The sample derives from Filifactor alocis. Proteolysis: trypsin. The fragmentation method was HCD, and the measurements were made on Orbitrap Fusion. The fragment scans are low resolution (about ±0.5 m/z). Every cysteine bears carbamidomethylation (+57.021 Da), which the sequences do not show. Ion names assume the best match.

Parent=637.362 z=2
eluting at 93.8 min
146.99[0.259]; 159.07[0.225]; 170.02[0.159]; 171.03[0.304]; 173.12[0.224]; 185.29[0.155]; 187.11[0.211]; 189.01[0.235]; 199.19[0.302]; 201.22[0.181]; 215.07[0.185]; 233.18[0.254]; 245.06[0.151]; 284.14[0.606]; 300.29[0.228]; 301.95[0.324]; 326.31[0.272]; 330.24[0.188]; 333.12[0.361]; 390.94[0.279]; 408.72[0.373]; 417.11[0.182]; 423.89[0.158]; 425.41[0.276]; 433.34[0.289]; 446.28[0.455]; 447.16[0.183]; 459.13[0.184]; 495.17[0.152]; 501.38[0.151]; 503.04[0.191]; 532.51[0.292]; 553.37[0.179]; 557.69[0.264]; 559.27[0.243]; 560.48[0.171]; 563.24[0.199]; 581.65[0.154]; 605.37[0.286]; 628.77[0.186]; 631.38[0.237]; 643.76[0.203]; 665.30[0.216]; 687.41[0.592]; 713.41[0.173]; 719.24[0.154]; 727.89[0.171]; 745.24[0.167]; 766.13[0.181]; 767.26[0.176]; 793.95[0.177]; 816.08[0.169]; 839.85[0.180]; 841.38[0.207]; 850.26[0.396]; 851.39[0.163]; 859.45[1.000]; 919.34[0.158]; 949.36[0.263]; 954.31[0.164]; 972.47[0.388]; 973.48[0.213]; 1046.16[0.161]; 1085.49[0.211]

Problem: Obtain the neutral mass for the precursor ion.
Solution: Subtract 1.00728 from the m/z and multiply the result by 2: 1272.709 Da.

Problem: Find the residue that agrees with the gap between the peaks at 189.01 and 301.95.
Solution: Gap of 112.94 observed, consistent with residue mass 113.08 for leucine or isoleucine (L/I).

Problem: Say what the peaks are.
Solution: y1 +K (146.99); y3 +GE (333.12); y4 +I (446.28); y5 +I (559.27); y6 +W (745.24); y7 +N (859.45); y8 +L (972.47); y9 +I (1085.49); b2 +ST (189.01); b3 +I (301.95); y7-H2O (841.38); b2-H2O (171.03); b3-H2O (284.14); Imm-W (159.07); y4 13C (447.16); y8 13C (973.48)

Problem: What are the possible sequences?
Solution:
  STILNWIIGEK (prob. 0.99)

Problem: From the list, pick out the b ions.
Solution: b2 and b3.

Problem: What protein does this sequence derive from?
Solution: GTPase Era (era, D6GPR8), residues 21 to 31.